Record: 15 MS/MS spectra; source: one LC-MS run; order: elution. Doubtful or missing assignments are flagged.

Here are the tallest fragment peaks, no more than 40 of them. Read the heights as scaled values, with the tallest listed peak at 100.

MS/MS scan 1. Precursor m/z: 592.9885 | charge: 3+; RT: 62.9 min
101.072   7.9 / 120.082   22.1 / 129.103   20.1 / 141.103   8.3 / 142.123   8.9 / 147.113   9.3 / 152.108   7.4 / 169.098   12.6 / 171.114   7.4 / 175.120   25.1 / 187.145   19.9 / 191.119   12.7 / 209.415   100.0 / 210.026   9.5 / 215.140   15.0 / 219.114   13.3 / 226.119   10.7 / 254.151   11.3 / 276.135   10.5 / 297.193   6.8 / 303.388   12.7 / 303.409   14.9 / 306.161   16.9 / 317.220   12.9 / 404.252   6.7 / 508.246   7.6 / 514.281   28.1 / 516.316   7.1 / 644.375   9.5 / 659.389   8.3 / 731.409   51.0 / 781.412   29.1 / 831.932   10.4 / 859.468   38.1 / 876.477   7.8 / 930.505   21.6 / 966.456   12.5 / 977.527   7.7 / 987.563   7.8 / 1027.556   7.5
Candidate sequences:
1) LTGADVELTKQTDKEK as its M+1 isotope - very likely
Mods: none | Calculated monoisotopic mass: 1774.9313 Da | Intensity explained: 22% | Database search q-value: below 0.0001
Peak annotations: 781.412 [y14++]; 129.103 [y1-H2O+]; 187.145 [a2+]; 215.140 [b2+]; 254.151 [b3-H2O+]; 831.932 [y15++]; 147.113 [y1+]; 101.072 [imm. Q]; 876.477 [y7+]; 977.527 [y8+]; 404.252 [y3+]

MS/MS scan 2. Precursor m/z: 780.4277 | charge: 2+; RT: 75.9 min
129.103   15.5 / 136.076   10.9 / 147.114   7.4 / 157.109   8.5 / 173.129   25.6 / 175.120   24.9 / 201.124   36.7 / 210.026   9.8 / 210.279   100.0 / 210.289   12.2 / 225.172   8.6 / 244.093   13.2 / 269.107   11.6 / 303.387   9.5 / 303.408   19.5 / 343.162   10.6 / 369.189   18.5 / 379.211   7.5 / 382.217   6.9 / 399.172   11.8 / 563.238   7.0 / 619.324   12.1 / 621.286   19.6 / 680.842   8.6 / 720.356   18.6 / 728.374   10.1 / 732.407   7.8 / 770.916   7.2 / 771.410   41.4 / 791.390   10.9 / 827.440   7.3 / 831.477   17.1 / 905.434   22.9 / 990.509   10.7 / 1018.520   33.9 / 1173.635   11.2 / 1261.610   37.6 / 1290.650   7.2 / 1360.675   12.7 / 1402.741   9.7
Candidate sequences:
1) RIYGEIVPSASPNR as its M+1 isotope - very likely
Mods: none | Calculated monoisotopic mass: 1557.8263 Da | Intensity explained: 29% | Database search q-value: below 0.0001 | Source protein: Succinate-semialdehyde dehydrogenase (Ssadh, Q9VBP6) | Location: 146-159
Peak annotations: 771.410 [precursor-NH3++]; 175.120 [y1+]; 369.189 [y3-NH3+]; 831.477 [b7+]; 619.324 [b5+]; 1173.635 [b11+]; 136.076 [imm. Y]; 343.162 [int(PSAS)]; 728.374 [y7+]; 1402.741 [y13+]; 157.109 [y1-H2O+]; 732.407 [b6+]; 827.440 [y8+]; 770.916 [precursor-H2O++]

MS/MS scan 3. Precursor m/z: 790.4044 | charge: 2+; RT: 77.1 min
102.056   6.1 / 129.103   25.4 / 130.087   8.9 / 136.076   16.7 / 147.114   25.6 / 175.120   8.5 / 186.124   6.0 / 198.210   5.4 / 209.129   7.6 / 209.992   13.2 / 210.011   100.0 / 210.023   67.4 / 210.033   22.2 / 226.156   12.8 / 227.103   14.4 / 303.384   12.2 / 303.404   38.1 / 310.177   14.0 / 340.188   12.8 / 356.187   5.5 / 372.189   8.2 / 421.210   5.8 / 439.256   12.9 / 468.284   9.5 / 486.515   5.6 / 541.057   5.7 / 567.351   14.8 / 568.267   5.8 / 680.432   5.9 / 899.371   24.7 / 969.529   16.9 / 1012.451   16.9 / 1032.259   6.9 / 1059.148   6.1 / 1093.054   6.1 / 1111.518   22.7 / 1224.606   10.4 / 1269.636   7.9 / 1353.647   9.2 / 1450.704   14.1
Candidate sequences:
1) KPEIVISEDEEYK as its M+1 isotope - near certain
Mods: none | Calculated monoisotopic mass: 1577.7825 Da | Intensity explained: 45% | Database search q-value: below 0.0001 | Source protein: Acetyl-CoA acetyltransferase 1, isoform A (Acat1, Q9W3N9) | Location: 228-240
Peak annotations: 147.114 [y1+]; 129.103 [y1-H2O+]; 899.371 [y7+]; 1111.518 [y9+]; 1012.451 [y8+]; 136.076 [imm. Y]; 567.351 [b5+]; 1450.704 [y12+]; 310.177 [y2+]; 439.256 [int(PEIV)]; 226.156 [b2+]; 340.188 [int(PEI)]; 1224.606 [y10+]; 468.284 [b4+]; 1353.647 [y11+]; 130.087 [y1-NH3+]; 1269.636 [b11+]; 209.129 [b2-NH3+]; 102.056 [imm. E]; 680.432 [b6+]; 421.210 [y3-H2O+]; 568.267 [y4+]

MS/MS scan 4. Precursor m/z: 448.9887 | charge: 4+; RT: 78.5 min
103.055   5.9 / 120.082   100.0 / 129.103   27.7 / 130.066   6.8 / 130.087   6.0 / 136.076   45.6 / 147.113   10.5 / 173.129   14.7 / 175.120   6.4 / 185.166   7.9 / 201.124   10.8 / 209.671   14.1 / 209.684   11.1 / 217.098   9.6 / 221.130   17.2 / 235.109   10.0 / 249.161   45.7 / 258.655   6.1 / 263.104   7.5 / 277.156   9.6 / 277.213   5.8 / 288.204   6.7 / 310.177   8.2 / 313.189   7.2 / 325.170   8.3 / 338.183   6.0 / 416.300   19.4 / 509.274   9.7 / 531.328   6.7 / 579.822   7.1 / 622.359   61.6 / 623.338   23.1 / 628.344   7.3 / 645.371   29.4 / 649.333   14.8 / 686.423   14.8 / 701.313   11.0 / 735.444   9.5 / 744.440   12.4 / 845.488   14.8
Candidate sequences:
1) FDADKDGVVTVNDIRK as its M+1 isotope - very likely
Mods: none | Calculated monoisotopic mass: 1790.9163 Da | Intensity explained: 38% | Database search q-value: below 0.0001 | Source protein: Mitochondrial proton/calcium exchanger protein (Letm1, P91927) | Location: 782-797
Peak annotations: 120.082 [imm. F]; 645.371 [y5+]; 129.103 [y1-H2O+]; 416.300 [y3+]; 845.488 [y7+]; 744.440 [y6+]; 147.113 [y1+]; 235.109 [a2+]; 263.104 [b2+]; 628.344 [y5-NH3+]; 531.328 [y4+]; 130.087 [y1-NH3+]

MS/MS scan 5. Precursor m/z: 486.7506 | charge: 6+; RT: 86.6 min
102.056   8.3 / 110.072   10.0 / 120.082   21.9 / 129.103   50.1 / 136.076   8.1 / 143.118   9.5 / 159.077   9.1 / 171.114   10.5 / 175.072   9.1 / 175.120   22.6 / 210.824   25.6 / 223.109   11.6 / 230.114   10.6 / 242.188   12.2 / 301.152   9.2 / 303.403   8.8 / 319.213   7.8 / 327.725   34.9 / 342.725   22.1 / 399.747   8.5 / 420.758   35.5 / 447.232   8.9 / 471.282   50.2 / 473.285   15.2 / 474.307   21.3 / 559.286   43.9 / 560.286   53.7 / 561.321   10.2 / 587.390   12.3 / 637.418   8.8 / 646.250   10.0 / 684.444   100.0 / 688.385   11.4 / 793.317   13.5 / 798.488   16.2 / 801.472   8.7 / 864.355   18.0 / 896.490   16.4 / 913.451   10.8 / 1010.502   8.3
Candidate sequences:
1) SYHEEFAPPKKPMTDDVTGEPLIRR as its M+2 isotope - very likely
Mods: none | Calculated monoisotopic mass: 2912.4491 Da | Intensity explained: 33% | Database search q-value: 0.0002 | Source protein: Adenylate kinase 2 (Ak2, Q9U915) | Location: 154-178
Peak annotations: 471.282 [y8++]; 420.758 [y7++]; 327.725 [y5++]; 175.120 [y1+]; 120.082 [imm. F]; 864.355 [b7+]; 793.317 [b6+]; 223.109 [a2+]; 646.250 [b5+]; 110.072 [imm. H]; 637.418 [y5-NH3+]; 102.056 [imm. E]; 136.076 [imm. Y]; 319.213 [y5-NH3++]

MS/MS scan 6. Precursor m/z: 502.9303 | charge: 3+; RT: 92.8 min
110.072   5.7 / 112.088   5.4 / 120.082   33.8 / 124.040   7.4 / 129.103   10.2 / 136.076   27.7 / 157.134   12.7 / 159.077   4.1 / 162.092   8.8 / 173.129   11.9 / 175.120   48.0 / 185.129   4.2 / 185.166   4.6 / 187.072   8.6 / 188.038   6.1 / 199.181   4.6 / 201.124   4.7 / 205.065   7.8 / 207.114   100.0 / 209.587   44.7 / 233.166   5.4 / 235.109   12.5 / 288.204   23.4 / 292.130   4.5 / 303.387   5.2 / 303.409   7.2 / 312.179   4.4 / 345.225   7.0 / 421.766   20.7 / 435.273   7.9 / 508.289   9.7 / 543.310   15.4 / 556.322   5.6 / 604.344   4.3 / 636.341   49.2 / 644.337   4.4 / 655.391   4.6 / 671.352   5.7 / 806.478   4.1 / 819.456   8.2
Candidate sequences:
1) SFGEAGDGLVELRR as its M+1 isotope - likely
Peak annotations: 207.114 [a2+]; 636.341 [y12++]; 175.120 [y1+]; 120.082 [imm. F]; 421.766 [y7++]; 543.310 [y10++]; 235.109 [b2+]; 187.072 [int(GE)]; 556.322 [y4-NH3+]; 112.088 [imm. R-NH3]; 655.391 [y5-NH3+]; 292.130 [b3+]; 159.077 [int(GE-CO)]

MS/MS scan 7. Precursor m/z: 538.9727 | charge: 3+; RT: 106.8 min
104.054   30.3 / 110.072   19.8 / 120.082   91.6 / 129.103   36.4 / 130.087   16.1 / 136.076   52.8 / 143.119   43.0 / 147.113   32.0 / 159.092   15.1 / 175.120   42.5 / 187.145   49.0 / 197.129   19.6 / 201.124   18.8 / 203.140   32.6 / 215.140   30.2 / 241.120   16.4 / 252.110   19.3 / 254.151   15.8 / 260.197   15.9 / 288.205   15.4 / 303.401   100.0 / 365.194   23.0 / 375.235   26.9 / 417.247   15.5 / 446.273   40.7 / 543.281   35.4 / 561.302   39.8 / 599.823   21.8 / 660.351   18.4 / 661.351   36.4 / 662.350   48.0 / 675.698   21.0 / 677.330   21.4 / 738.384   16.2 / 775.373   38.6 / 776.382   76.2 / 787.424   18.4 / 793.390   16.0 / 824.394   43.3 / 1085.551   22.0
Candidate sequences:
1) NHIVHVSPSNLITIA - very likely
Mods: none | Calculated monoisotopic mass: 1613.8889 Da | Intensity explained: 15% | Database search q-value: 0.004 | Source protein: Glycerol-3-phosphate dehydrogenase (Gpo1, Q7K569) | Location: 412-426
Peak annotations: 543.281 [b10++]; 203.140 [y2+]; 365.194 [b3+]; 1085.551 [b10+]; 599.823 [b11++]; 110.072 [imm. H]; 252.110 [b2+]; 787.424 [b7+]

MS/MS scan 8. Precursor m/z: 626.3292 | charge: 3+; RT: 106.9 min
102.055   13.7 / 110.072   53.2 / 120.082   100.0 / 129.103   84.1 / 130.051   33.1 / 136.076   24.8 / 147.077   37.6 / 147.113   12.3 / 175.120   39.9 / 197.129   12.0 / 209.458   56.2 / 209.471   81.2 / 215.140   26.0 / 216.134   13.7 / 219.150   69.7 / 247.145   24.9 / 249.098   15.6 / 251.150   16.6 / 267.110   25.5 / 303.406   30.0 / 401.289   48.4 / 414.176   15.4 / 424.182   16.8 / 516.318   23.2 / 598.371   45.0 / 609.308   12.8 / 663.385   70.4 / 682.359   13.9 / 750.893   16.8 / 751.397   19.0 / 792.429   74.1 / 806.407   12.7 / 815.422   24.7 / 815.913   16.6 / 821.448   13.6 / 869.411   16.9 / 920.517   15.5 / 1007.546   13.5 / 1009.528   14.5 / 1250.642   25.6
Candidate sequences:
1) VFEHLNESKEFDLLR as its M+1 isotope - near certain
Mods: none | Calculated monoisotopic mass: 1874.9527 Da | Intensity explained: 60% | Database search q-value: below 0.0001 | Source protein: GH07821p (mRpS22, Q9VAY9) | Location: 223-237
Peak annotations: 120.082 [imm. F]; 792.429 [y6+]; 663.385 [y5+]; 219.150 [a2+]; 110.072 [imm. H]; 401.289 [y3+]; 175.120 [y1+]; 1250.642 [y10+]; 267.110 [int(EH)]; 247.145 [b2+]; 815.422 [y13++]; 516.318 [y4+]; 751.397 [y12++ isotope]; 869.411 [b7+]; 750.893 [y12++]; 251.150 [int(HL)]; 249.098 [int(EH-H2O)]; 920.517 [y7+]; 414.176 [int(FEH)]; 682.359 [y11++]; 216.134 [int(SK)]; 102.055 [imm. E]; 1007.546 [y8+]; 806.407 [y13-H2O++]

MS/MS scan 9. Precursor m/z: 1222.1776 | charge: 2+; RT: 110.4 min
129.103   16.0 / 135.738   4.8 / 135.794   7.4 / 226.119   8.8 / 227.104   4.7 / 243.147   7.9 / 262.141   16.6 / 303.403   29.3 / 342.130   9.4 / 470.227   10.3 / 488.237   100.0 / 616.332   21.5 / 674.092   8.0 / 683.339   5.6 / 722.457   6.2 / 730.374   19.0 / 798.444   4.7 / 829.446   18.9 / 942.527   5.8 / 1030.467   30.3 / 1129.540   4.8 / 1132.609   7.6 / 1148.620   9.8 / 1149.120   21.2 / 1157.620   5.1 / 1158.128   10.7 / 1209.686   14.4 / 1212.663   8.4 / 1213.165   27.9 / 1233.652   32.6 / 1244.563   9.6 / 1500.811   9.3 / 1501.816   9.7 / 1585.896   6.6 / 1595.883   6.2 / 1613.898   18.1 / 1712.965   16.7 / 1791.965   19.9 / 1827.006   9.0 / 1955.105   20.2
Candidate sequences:
1) GITTFIVDRETPGLIVNKPEDK as its M+1 isotope - very likely
Mods: none | Calculated monoisotopic mass: 2441.3166 Da | Intensity explained: 78% | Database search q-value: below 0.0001
Peak annotations: 488.237 [y4+]; 1233.652 [b11+]; 1213.165 [precursor-NH3++]; 616.332 [y5+]; 1149.120 [b21++ isotope]; 1955.105 [b18+]; 1791.965 [y16-H2O+]; 730.374 [y6+]; 829.446 [y7+]; 1613.898 [b15+]; 1712.965 [b16+]; 262.141 [y2+]; 129.103 [y1-H2O+]; 1209.686 [y11+]; 470.227 [y4-H2O+]; 1148.620 [b21++]; 1501.816 [b14+ isotope]; 342.130 [int(PED)]; 1500.811 [b14+]; 1827.006 [b17+]; 1212.663 [precursor-H2O++]; 243.147 [int(NK)]; 1132.609 [b10+]; 1585.896 [a15+]; 1595.883 [y14+]; 942.527 [y8+]; 798.444 [y14++]; 227.104 [int(PE)]

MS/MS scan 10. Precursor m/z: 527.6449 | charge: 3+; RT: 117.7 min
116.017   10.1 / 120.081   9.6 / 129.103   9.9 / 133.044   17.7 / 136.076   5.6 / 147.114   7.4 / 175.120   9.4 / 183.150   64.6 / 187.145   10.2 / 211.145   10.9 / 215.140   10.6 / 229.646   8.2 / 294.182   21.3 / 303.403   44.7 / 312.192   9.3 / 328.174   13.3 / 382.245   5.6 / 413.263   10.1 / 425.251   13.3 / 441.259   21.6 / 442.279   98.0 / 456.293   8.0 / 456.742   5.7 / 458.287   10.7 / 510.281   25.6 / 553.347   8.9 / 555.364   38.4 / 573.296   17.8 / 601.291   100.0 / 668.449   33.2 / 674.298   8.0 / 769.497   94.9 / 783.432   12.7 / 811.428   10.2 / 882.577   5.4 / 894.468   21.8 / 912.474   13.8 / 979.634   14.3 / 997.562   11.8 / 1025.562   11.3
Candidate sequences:
1) RGNLC[+57.0215]PITILPLGR as its M+1 isotope - near certain
Mods: carbamidomethylation on C5 | Calculated monoisotopic mass: 1578.9028 Da | Intensity explained: 81% | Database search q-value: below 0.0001
Peak annotations: 601.291 [b5+]; 442.279 [y4+]; 769.497 [y7+]; 183.150 [int(PI-CO)]; 555.364 [y5+]; 668.449 [y6+]; 894.468 [b8-H2O+]; 441.259 [b4+]; 294.182 [int(PIT-H2O)]; 573.296 [a5+]; 133.044 [imm. C(cam)]; 979.634 [y9+]; 912.474 [b8+]; 328.174 [b3+]; 425.251 [y4-NH3+]; 783.432 [a7+]; 997.562 [a9+]; 1025.562 [b9+]; 211.145 [int(PI)]; 215.140 [int(IT)]; 187.145 [int(IT-CO)]; 811.428 [b7+]; 413.263 [a4+]; 175.120 [y1+]; 312.192 [int(PIT)]; 456.742 [b8++]; 882.577 [y8+]

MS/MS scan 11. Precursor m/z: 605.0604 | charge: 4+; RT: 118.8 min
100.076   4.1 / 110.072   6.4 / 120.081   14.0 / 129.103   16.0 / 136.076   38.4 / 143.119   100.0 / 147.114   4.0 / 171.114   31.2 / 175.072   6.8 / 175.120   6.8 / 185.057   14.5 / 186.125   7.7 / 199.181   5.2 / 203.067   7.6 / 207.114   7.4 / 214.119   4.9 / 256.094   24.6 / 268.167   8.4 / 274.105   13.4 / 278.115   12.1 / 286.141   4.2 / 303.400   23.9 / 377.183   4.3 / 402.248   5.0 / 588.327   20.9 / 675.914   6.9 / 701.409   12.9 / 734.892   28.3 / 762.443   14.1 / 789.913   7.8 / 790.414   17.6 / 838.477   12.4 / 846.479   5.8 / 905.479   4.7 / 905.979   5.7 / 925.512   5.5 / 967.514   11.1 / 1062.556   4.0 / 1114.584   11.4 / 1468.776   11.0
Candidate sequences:
1) AVDSAYNVQPEKFEHIWNLR as its M+1 isotope - near certain
Mods: none | Calculated monoisotopic mass: 2415.1971 Da | Intensity explained: 81% | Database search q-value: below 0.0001 | Source protein: Sulfite oxidase, mitochondrial (shop, Q9VWP4) | Location: 539-558
Peak annotations: 143.119 [a2+]; 136.076 [imm. Y]; 171.114 [b2+]; 734.892 [y11++]; 256.094 [int(DSA-H2O)]; 588.327 [y4+]; 790.414 [y12-NH3++]; 185.057 [int(DS-H2O)]; 120.081 [imm. F]; 274.105 [int(DSA)]; 701.409 [y5+]; 838.477 [y6+]; 278.115 [int(YN)]; 1114.584 [y8+]; 967.514 [y7+]; 1468.776 [y11+]; 789.913 [y12-H2O++]; 186.125 [int(NV-CO)]; 203.067 [int(DS)]; 175.120 [y1+]; 175.072 [int(DS-CO)]; 110.072 [imm. H]; 905.979 [y14++ isotope]; 402.248 [y3+]; 214.119 [int(NV)]; 905.479 [y14++]; 377.183 [int(YNV)]; 286.141 [b3+]

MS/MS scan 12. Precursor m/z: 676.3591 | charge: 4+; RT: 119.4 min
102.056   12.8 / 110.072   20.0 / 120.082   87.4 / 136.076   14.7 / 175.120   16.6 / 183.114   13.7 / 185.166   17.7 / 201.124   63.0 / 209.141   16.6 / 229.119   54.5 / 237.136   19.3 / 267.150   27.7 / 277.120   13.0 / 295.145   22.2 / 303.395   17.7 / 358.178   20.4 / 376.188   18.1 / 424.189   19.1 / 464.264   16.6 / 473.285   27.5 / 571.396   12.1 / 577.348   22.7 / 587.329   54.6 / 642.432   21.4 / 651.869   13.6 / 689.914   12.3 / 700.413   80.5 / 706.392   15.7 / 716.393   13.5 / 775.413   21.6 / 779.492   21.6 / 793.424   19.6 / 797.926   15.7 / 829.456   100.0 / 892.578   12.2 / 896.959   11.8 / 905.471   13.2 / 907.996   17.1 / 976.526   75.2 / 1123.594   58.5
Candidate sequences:
1) HVINLESVNTYEGTHDIHALILGR as its M+1 isotope - very likely
Mods: none | Calculated monoisotopic mass: 2700.3984 Da | Intensity explained: 29% | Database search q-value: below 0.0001 | Source protein: glutaryl-CoA dehydrogenase (ETF) (152078_at, Q9VMC6) | Location: 386-409
Peak annotations: 577.348 [b5+]; 779.492 [y7+]; 775.413 [b7-H2O+]; 642.432 [y6+]; 110.072 [imm. H]; 793.424 [b7+]; 237.136 [b2+]; 175.120 [y1+]; 209.141 [a2+]; 464.264 [b4+]; 797.926 [y14++]; 706.392 [b6+]; 136.076 [imm. Y]; 651.869 [y12++]; 716.393 [y13++]; 905.471 [y16++]; 102.056 [imm. E]; 892.578 [y8+]; 571.396 [y5+]; 896.959 [y16-NH3++]

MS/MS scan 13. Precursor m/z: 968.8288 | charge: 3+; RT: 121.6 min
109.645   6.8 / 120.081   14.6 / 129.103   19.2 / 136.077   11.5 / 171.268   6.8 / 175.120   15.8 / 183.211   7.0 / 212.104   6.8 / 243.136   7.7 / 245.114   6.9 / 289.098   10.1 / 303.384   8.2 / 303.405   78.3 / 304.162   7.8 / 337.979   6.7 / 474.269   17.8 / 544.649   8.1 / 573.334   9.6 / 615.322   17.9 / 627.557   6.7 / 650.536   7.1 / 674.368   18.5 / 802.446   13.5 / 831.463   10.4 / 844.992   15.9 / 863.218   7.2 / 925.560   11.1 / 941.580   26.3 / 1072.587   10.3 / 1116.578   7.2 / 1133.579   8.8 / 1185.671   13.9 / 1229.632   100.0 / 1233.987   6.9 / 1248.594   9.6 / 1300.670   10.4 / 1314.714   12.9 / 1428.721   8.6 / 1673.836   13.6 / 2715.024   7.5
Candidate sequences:
1) YGILRPGDTVLEC[+57.0215]GAAPGSWTQVAVER as its M+2 isotope - very likely
Mods: carbamidomethylation on C13 | Calculated monoisotopic mass: 2901.4443 Da | Intensity explained: 47% | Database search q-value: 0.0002 | Source protein: rRNA methyltransferase 2, mitochondrial (Mrm2, Q9VDT6) | Location: 74-100
Peak annotations: 1229.632 [y11+]; 615.322 [y11++]; 474.269 [y4+]; 175.120 [y1+]; 1185.671 [b11+]; 1673.836 [b16+]; 802.446 [y7+]; 1314.714 [b12+]; 136.077 [imm. Y]; 1300.670 [y12+]; 1072.587 [b10+]; 289.098 [int(C[+57.0215]GA)]; 573.334 [y5+]; 1428.721 [y14+]; 304.162 [y2+]; 243.136 [int(LE)]

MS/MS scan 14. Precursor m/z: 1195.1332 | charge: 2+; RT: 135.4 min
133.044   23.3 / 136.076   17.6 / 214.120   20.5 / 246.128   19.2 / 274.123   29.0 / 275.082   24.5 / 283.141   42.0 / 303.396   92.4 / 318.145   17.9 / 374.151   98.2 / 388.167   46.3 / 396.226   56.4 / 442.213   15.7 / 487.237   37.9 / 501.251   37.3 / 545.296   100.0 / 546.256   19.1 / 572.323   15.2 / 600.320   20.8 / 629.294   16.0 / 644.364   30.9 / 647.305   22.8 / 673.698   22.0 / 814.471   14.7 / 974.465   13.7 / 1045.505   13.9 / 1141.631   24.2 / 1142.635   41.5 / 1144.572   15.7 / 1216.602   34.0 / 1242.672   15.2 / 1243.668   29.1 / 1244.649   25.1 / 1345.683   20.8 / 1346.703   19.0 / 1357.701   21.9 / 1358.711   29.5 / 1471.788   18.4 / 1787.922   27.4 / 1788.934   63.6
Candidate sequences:
1) VNC[+57.0215]ILPGYIDTPMVAVVPDSVK as its M+2 isotope - near certain
Mods: carbamidomethylation on C3 | Calculated monoisotopic mass: 2386.2276 Da | Intensity explained: 62% | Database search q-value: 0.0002
Peak annotations: 545.296 [y5+]; 374.151 [b3+]; 1788.934 [y17+ isotope]; 388.167 [int(NC[+57.0215]I)]; 1142.635 [y11+ isotope]; 487.237 [b4+]; 501.251 [int(NC[+57.0215]IL)]; 644.364 [y6+]; 1358.711 [y13+ isotope]; 1243.668 [y12+ isotope]; 1787.922 [y17+]; 1141.631 [y11+]; 133.044 [imm. C(cam)]; 647.305 [int(PGYIDT)]; 1357.701 [y13+]; 600.320 [b5+]; 214.120 [b2+]; 546.256 [int(PGYID)]; 318.145 [int(PGY)]; 136.076 [imm. Y]; 572.323 [a5+]; 1242.672 [y12+]; 814.471 [y8+]

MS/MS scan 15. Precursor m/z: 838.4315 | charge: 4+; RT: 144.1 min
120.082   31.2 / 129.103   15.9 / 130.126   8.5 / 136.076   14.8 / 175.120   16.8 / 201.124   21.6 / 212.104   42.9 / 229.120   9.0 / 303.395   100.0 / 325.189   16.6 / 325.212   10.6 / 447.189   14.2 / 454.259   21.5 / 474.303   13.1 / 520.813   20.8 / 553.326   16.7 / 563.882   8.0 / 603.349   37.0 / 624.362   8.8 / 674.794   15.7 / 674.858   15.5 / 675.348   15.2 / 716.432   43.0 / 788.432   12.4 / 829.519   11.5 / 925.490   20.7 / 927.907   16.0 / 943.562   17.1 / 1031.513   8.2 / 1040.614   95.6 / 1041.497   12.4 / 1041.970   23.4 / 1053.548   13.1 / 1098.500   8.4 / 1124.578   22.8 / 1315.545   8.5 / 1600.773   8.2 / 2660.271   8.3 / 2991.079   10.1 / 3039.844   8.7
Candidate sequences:
1) IDPSFDQKDFLRDC[+57.0215]ETDIIPNILESIVR as its M+2 isotope - very likely
Mods: carbamidomethylation on C14 | Calculated monoisotopic mass: 3347.6708 Da | Intensity explained: 51% | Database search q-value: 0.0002
Peak annotations: 1040.614 [y9+]; 716.432 [y6+]; 212.104 [int(PN)]; 603.349 [y5+]; 120.082 [imm. F]; 1041.970 [b17++]; 201.124 [a2+]; 520.813 [y9++]; 943.562 [y8+]; 175.120 [y1+]; 325.189 [int(IPN)]; 447.189 [int(DPSF)]; 474.303 [y4+]; 829.519 [y7+]; 229.120 [b2+]; 1098.500 [b18++]

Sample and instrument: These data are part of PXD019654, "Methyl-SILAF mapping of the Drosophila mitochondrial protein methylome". Source organism: Drosophila melanogaster. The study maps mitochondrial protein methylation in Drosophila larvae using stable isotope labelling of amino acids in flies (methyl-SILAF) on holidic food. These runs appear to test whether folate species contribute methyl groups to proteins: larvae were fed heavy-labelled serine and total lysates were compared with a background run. Cleavage enzyme: trypsin. Which fragmentation method? HCD.